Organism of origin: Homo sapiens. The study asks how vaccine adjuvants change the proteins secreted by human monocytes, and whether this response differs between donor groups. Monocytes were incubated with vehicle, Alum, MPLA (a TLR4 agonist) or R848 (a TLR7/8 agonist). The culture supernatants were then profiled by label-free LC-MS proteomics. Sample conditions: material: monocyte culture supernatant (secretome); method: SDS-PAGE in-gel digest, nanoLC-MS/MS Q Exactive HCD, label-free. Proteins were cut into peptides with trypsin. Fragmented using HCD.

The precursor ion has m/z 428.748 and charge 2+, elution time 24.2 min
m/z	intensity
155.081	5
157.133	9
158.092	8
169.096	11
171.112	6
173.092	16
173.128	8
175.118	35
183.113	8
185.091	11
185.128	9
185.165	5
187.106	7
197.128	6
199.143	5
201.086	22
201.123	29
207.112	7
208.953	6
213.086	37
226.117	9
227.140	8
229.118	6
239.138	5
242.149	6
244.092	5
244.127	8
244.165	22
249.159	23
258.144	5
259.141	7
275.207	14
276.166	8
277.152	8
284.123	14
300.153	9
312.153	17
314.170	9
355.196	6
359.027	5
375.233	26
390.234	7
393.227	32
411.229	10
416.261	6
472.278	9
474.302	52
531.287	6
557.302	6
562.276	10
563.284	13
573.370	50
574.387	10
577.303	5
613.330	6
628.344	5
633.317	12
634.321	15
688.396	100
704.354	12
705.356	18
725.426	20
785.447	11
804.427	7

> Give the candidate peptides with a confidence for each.
APN[Deamidated]VVVTR 99%

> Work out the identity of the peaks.
158.092 y(1)-NH3
169.096 b(2)
175.118 y(1)
259.141 y(2)-NH3
276.166 y(2)
284.123 b(3)
312.153 PN[Deamidated]V internal
314.170 N[Deamidated]VV internal
375.233 y(3)
393.227 y(7)^2+
474.302 y(4)
573.370 y(5)
688.396 y(6)
785.447 y(7)